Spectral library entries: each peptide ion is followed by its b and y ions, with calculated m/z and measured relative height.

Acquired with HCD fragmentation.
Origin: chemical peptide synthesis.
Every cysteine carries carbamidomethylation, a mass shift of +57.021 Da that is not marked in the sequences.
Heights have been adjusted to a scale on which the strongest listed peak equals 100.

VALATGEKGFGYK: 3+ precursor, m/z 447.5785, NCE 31
529.269|100 (y10++),
585.811|88 (y11++),
493.751|87 (y9++),
621.330|76 (y12++),
171.113|49 (b2),
986.494|34 (y9),
147.113|31 (y1),
885.446|31 (y8),
571.287|24 (y5),
1057.531|24 (y10),
443.227|16 (y8++),
699.382|15 (y6),
310.176|8 (y2),
367.198|8 (y3),
828.425|7 (y7),
514.266|5 (y4),
284.197|4 (b3),
350.195|2 (y6++),
414.716|2 (y7++)

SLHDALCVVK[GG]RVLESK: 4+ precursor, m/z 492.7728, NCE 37
524.246|100 (b5),
234.145|65 (y2),
536.827|62 (y8++),
637.330|48 (b6),
453.209|44 (b4),
586.362|42 (y9++),
666.377|31 (y10++),
147.113|27 (y1),
487.293|21 (y7++),
338.182|19 (b3),
797.361|15 (b7),
973.579|14 (y7),
1072.647|14 (y8),
363.187|11 (y3),
619.322|11 (b10++),
201.123|9 (b2),
731.441|9 (y6),
476.271|8 (y4),
575.340|4 (y5),
589.989|4 (y14+++),
815.951|4 (y13++),
227.108|3 (b4++)

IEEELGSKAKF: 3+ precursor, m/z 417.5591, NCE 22
569.293|100 (y10++),
504.772|65 (y9++),
243.134|23 (b2),
637.367|12 (y6),
166.086|9 (y1),
375.729|8 (y7++),
440.250|6 (y8++),
750.451|6 (y7),
501.219|3 (b4),
580.345|3 (y5),
879.493|3 (y8),
294.181|2 (y2),
319.187|2 (y6++),
365.218|2 (y3),
372.177|2 (b3),
493.313|2 (y4)

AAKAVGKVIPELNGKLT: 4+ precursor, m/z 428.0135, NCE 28
419.779|100 (b9++),
532.827|88 (b11++),
532.309|70 (y5),
418.266|42 (y4),
441.282|25 (b5),
468.305|22 (b10++),
838.551|16 (b9),
120.066|15 (y1),
342.214|12 (b4),
645.393|11 (y6),
312.539|10 (b10+++),
143.081|9 (b2),
626.398|8 (b7),
361.245|7 (y3),
363.237|7 (b8++),
589.369|7 (b12++),
725.467|7 (b8),
323.200|6 (y6++),
233.150|5 (y2),
266.658|5 (y5++),
271.176|4 (b3),
646.390|4 (b13++),
498.303|3 (b6),
313.703|2 (b7++),
795.490|2 (b16++),
355.554|1 (b11+++)

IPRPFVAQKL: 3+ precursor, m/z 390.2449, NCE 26
528.322|100 (y9++),
260.197|13 (y2),
459.293|9 (y4),
611.366|9 (b5),
519.316|5 (b9++),
802.482|4 (y7),
479.795|3 (y8++),
388.255|2 (y3),
558.361|2 (y5),
710.435|1 (b6)

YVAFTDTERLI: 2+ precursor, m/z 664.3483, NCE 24
1065.557|100 (y9),
263.139|49 (b2),
847.452|43 (y7),
994.520|37 (y8),
334.176|30 (b3),
746.404|18 (y6),
598.801|8 (b10++),
631.377|7 (y5),
533.282|6 (y9++),
481.245|5 (b4),
542.259|5 (b9++),
1083.510|4 (b9),
401.287|3 (y3),
530.330|3 (y4),
582.292|3 (b5),
1164.626|3 (y10),
132.102|2 (y1),
245.186|2 (y2),
497.764|2 (y8++),
582.817|2 (y10++),
1196.595|2 (b10),
697.319|1 (b6)

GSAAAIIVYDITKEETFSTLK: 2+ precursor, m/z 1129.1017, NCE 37
358.172|100 (b5),
471.256|54 (b6),
287.135|45 (b4),
216.098|24 (b3),
1574.795|18 (y13),
1183.620|17 (y10),
147.113|15 (y1),
696.393|14 (y6),
954.478|14 (y8),
825.435|13 (y7),
260.197|12 (y2),
584.340|12 (b7),
595.345|12 (y5),
1082.573|12 (y9),
1411.731|12 (y12),
448.277|11 (y4),
1296.705|10 (y11),
1673.863|10 (y14),
361.245|7 (y3),
1786.947|6 (y15),
592.314|5 (y10++),
787.901|4 (y13++),
145.061|3 (b2)